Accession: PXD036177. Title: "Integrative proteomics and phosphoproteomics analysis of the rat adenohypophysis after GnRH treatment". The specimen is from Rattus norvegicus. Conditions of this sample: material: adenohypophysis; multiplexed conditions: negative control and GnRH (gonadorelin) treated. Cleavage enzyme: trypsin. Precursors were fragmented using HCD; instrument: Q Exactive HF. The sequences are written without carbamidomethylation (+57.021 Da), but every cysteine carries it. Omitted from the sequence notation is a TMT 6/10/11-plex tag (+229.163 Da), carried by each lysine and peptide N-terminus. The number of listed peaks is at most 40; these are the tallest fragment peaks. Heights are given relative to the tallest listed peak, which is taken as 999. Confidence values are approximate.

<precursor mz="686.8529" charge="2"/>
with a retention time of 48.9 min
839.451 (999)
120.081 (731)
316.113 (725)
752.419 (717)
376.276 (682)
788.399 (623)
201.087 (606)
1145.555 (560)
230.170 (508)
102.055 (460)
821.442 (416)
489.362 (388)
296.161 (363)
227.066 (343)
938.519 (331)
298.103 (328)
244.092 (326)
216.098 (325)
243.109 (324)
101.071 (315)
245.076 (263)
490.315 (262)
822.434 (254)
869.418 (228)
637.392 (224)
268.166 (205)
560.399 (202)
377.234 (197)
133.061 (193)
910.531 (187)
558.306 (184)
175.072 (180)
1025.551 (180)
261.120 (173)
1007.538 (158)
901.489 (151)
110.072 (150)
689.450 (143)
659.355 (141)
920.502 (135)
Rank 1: FLFDSVSSQN
Certainty: confident
Mods: only the fixed ones
Calculated monoisotopic mass: 1371.6873 Da
Mass error: +2.8 ppm
Intensity explained: 41%
Bonds covered: 7 of 9
Peptide ends: one end was not made by the enzyme
Peak annotations: 101.071: immonium Q | 120.081: immonium F | 133.061: y(1) | 230.170: whole tag | 243.109: y(2)-H2O | 244.092: y(2)-NH3 | 261.120: y(2) | 637.392: b(3) | 752.419: b(4) | 821.442: b(5)-H2O | 839.451: b(5) | 920.502: b(6)-H2O | 938.519: b(6) | 1007.538: b(7)-H2O | 1025.551: b(7)